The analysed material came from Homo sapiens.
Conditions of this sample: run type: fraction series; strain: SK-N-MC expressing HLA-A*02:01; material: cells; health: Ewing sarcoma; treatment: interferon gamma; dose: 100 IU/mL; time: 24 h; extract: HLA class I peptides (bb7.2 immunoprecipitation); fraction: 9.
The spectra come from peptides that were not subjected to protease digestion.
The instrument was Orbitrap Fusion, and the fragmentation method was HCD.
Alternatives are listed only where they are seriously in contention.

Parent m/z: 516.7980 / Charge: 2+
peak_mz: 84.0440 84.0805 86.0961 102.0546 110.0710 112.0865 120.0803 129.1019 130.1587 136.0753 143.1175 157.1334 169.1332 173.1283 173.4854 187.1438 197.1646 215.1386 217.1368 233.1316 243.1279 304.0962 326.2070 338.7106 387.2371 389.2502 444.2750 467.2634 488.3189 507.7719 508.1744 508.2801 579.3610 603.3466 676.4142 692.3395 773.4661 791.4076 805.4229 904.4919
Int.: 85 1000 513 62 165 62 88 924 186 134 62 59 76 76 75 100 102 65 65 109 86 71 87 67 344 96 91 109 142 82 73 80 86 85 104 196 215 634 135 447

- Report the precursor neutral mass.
  1031.581 Da; that is (m/z − 1.00728) times 2.

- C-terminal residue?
  Valine, symbol V.

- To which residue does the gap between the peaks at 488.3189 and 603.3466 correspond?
  It works out to 115.0277, which fits aspartate (D) (residue mass 115.0269).

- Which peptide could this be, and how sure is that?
  KLGMDLTRV
Assignment confidence: 0.95

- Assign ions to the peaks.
  m/z 488.3189: y4
m/z 603.3466: y5
m/z 791.4076: y7
m/z 904.4919: y8
m/z 508.2801: prec-NH3++
m/z 304.0962: internal GMD
m/z 84.0805: immonium K-NH3
m/z 86.0961: immonium L/I
m/z 112.0865: immonium R-NH3

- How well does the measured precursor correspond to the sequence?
  With a calculated m/z of 516.7972, the error comes to +1.6 ppm.

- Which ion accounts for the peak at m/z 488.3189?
  m/z 488.3189: y4, the last 4 residues (LTRV), charge 1+.

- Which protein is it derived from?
  Oxysterol-binding protein-related protein 11 (OSBPL11, Q9BXB4), residues 378 to 386.